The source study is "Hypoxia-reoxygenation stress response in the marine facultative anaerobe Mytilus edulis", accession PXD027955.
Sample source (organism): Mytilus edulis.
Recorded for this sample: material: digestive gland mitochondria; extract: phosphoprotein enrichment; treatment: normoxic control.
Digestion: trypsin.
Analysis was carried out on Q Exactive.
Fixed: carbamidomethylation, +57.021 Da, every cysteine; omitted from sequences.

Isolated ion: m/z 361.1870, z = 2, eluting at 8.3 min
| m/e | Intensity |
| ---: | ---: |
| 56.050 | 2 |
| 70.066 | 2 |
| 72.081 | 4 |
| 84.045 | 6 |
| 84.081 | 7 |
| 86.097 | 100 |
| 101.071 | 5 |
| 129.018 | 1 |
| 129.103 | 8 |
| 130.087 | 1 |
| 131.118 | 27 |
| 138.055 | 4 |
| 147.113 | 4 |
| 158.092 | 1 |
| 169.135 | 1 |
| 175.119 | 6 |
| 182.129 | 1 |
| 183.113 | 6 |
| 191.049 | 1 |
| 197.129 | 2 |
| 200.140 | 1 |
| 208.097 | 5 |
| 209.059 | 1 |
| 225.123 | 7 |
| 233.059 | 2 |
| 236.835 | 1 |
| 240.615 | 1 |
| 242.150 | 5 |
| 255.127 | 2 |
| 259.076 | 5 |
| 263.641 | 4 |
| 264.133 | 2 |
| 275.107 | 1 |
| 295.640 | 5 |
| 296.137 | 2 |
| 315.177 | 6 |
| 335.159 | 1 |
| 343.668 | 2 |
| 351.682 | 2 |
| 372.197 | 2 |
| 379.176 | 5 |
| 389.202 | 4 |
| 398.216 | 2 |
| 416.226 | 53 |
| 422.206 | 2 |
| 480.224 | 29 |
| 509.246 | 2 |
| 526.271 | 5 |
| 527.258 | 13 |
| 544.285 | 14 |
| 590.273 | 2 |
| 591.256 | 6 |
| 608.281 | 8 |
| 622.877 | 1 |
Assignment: IAGM(ox)ASR 70% or other 30%
Measured neutral mass: 720.359 Da
Labelled peaks:
| m/z | ion |
|---|---|
| 175.119 | y_1 |
| 480.224 | y_4 |
| 240.615 | y_4++ |
| 608.281 | y_6 |
| 242.150 | b_3 |
| 158.092 | y_1-NH3 |
| 315.177 | y_3-H2O |
| 416.226 | y_4-CH4SO |
| 544.285 | y_6-CH4SO |
| 590.273 | y_6-H2O |
| 591.256 | y_6-NH3 |
| 295.640 | y_6-H2O++ |
| 86.097 | imm(L/I) |